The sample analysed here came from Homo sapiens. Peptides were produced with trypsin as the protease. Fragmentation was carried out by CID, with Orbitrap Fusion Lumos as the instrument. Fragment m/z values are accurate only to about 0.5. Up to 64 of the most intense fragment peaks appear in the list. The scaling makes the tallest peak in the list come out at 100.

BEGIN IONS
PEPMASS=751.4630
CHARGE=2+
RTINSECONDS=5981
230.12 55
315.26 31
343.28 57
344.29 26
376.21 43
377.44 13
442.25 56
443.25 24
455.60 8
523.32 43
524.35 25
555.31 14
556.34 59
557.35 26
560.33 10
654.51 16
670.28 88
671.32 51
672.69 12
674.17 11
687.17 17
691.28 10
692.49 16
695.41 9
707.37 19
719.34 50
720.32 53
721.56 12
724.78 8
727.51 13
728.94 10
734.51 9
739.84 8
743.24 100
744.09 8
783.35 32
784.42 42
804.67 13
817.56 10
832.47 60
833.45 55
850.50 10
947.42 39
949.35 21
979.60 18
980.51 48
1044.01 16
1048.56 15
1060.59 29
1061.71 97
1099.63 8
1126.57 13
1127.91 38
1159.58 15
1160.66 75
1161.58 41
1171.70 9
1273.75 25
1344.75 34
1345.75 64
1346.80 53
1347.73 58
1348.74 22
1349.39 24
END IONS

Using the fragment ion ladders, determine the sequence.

Converting the precursor at m/z 751.4630 (2+) to neutral mass gives 1500.911 Da.

The y series goes from the C-terminus, and its starting value is water plus a proton (19.018):
y1 376.21: +357.19 = K(+229.16)
y2 523.32: +147.11 = F
y3 670.28: +146.96 = F
y4 783.35: +113.07 = L/I
y6 1060.59: +277.24 = a gap that fits N + Y (order open)
y7 1159.58: +98.99 = V
Last y ion to MH+: 342.34 = L/I with the terminal +229.16

Take a proton (1.007) as the start and read the b series from the N-terminus:
b1 343.28: +342.27 = L/I with the terminal +229.16
b2 442.25: +98.97 = V
b3 556.34: +114.09 = N
b4 719.34: +163.00 = Y
b5 832.47: +113.13 = L/I
b6 979.60: +147.13 = F
b7 1126.57: +146.97 = F
From the end of the b ladder to the whole peptide (MH+, less water): 357.34 = K(+229.16)

The peptide in the match is [TMT6plex]-LVNYIFFK[TMT6plex], at 1500.911 Da by calculation. Note that the steps do not separate L from I.

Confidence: 99%
Labelled peaks: a1 = 315.26, b1 = 343.28, y1 = 376.21, b2 = 442.25, y2 = 523.32, b3 = 556.34, b3+i = 557.35, y3 = 670.28, y3+i = 671.32, b4 = 719.34, y4 = 783.35, b5 = 832.47, b6 = 979.60, y6 = 1060.59, b7 = 1126.57, y7 = 1159.58